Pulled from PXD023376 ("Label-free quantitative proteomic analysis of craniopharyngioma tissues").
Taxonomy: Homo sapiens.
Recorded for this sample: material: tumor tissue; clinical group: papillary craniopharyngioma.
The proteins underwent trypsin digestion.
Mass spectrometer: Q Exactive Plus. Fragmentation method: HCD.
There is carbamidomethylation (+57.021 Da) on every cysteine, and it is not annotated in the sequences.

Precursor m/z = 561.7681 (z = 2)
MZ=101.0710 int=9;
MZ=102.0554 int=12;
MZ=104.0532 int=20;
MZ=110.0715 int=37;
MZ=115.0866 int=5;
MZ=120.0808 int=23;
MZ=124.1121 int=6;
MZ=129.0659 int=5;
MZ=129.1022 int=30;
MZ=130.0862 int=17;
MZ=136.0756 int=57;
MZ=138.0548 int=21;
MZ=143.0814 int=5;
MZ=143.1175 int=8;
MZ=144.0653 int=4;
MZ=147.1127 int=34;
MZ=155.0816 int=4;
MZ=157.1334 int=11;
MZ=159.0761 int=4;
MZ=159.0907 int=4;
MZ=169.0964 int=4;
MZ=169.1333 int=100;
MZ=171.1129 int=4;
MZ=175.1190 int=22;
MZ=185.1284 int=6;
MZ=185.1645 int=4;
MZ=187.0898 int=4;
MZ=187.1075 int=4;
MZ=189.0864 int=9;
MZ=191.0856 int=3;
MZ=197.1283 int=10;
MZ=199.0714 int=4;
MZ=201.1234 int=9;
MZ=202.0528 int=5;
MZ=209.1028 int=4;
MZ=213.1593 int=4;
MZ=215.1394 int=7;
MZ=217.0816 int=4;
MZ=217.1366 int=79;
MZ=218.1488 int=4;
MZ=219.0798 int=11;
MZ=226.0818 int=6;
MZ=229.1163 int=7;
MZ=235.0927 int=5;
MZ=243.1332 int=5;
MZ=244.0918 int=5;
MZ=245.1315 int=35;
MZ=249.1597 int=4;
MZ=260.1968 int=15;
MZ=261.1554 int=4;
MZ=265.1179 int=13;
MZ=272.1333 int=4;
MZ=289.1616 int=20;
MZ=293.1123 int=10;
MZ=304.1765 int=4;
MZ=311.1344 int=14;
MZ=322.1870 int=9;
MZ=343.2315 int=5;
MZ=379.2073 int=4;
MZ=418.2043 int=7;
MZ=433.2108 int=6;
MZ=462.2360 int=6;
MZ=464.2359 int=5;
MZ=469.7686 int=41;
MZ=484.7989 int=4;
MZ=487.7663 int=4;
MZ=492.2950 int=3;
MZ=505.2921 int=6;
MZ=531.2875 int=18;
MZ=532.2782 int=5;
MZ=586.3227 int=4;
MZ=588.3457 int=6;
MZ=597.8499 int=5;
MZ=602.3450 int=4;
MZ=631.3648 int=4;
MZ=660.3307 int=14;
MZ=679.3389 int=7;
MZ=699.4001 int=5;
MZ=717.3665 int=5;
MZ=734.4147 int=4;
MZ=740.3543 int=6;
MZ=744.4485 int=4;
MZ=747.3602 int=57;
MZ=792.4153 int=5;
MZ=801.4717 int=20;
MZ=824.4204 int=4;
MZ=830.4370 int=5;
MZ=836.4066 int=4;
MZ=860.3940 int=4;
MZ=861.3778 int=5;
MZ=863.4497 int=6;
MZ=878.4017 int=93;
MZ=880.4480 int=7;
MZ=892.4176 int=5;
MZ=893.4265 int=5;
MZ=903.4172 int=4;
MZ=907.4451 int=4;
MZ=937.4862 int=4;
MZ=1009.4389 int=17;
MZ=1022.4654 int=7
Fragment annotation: {"y1 +R": 175.1190, "y2 +N": 289.1616, "y3 +E": 418.2043, "y4 +L": 531.2875, "y5 +E": 660.3307, "y6 +S": 747.3602, "y7 +M": 878.4017, "y8 +M": 1009.4389, "b2 +LM": 245.1315, "y2-17": 272.1333, "y7-18": 860.3940, "y7-17": 861.3778, "a2": 217.1366, "Imm-E": 102.0554, "Imm-M": 104.0532}
Proposed sequence: LMMSELENR
Assignment confidence: almost certain
Calculated mass: 1121.5209 Da; Precursor mass error: +0.7 ppm; Bonds covered: 8 of 8; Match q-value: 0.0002; From protein: Adenylate kinase 4, mitochondrial (AK4, P27144); Position in protein: 72-80; Measured neutral mass: 1121.522 Da